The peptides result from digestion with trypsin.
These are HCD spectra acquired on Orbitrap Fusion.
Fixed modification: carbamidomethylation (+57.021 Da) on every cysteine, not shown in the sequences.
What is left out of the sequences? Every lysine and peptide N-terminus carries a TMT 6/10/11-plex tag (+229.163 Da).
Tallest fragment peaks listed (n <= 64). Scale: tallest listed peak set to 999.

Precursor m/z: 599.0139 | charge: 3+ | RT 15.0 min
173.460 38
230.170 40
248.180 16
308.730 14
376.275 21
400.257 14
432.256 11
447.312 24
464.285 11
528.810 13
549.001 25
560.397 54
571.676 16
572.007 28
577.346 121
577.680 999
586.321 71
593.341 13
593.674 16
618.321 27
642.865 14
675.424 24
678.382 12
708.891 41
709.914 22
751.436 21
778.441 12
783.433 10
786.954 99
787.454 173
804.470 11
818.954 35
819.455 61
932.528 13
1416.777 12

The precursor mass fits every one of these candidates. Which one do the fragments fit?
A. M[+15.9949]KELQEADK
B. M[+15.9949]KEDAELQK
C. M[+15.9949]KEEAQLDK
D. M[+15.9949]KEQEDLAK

D fits best. Matched b and y fragment ions: 5 for A, 4 for B, 4 for C and 9 for D.

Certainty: very strong
Assigned peaks:
- tag ion, 230.170
- y1, 376.275
- b3^2+, 432.256
- y2, 447.312
- y3, 560.397
- precursor-CH4SO^3+, 577.680
- precursor-NH3^3+, 593.341
- precursor-NH3^3+ 13C, 593.674
- b6^2+, 618.321
- y4, 675.424
- y8^2+, 709.914
- y5, 804.470
- y6, 932.528